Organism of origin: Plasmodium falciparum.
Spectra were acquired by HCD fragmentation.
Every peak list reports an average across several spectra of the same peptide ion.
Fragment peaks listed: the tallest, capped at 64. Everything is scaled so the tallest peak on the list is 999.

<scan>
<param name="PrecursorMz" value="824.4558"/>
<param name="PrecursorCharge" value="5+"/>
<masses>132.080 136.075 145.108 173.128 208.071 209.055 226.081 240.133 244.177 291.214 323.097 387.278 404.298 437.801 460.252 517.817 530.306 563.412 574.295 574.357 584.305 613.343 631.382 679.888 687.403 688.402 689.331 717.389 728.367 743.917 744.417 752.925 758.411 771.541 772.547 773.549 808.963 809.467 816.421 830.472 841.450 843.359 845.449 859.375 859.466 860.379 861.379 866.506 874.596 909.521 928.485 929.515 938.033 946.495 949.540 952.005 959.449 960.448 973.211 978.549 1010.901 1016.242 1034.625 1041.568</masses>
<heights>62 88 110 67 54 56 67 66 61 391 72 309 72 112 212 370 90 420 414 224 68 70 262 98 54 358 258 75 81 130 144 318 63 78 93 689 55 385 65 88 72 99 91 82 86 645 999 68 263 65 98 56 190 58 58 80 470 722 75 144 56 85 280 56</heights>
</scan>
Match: (itraq4)-VSENNGDVILSIDK(itraq4)EQTIGSLIENNIC(cam)TPIK(itraq4)K(itraq4) (prob. 0.99)
PTMs: an iTRAQ 4-plex tag on the N-terminus, an iTRAQ 4-plex tag on K14, carbamidomethylation on C27, an iTRAQ 4-plex tag on K31 and an iTRAQ 4-plex tag on K32; Calculated monoisotopic mass: 4117.2428 Da; Explained intensity: 65%; Stretches of unproven order: N5-D7, I12-I18, S20-L21, P29-I30
Marked peaks:
- cleaved tag, 145.108
- b1, 244.177
- y1, 291.214
- y4 2+, 387.278
- y5 2+, 437.801
- b3, 460.252
- y6 2+, 517.817
- int(K(itraq4)EQ), 530.306
- y2, 563.412
- b4, 574.295
- y7 2+, 574.357
- y8 2+, 631.382
- y9-NH3 2+, 679.888
- y9 2+, 688.402
- y10-H2O 2+, 743.917
- y10-H2O 2+ M+1, 744.417
- y10 2+, 752.925
- y30 5+, 758.411
- y4, 773.549
- y11 2+, 809.467
- b7-NH3, 843.359
- b7, 860.379
- y5, 874.596
- y13 2+, 909.521
- y14-NH3 2+, 929.515
- y14 2+, 938.033
- y21 3+, 949.540
- b8, 959.449
- y22 3+, 978.549
- y23 3+, 1016.242
- y6, 1034.625